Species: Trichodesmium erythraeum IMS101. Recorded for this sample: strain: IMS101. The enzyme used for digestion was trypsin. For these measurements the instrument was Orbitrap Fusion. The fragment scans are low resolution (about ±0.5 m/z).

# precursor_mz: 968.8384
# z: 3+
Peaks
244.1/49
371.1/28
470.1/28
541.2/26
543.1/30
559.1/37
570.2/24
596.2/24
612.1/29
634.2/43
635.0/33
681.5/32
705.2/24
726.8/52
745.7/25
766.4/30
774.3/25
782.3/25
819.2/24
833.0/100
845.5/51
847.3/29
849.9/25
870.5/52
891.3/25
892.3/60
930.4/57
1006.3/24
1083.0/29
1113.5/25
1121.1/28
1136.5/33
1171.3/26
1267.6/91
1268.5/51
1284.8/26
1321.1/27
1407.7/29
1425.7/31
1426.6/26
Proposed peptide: EIQATASFYGAGIAVGTPGGGEPTITLTPK
Assignment confidence: fairly high, 90%
PTMs: none
Mass error: +0.6 ppm
Cleavages seen: 9 of 29
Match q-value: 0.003
Species: Trichodesmium erythraeum
Order not fixed by the main ion series: E1-Q3, A4-T5, A6-A11, G12-V15, G16-T17, P18-G19, G20-E22, P23-I25, T26-T28, P29-K30
Annotation:
244.1  y2
371.1  b3
541.2  y5-H2O
543.1  b5
559.1  y5
570.2  b11++
596.2  b6-H2O
634.2  y13++
819.2  b17++
870.5  y8
1113.5  y11
1267.6  y13 or y27++
1407.7  y15-H2O
1425.7  y15
1426.6  y15 13C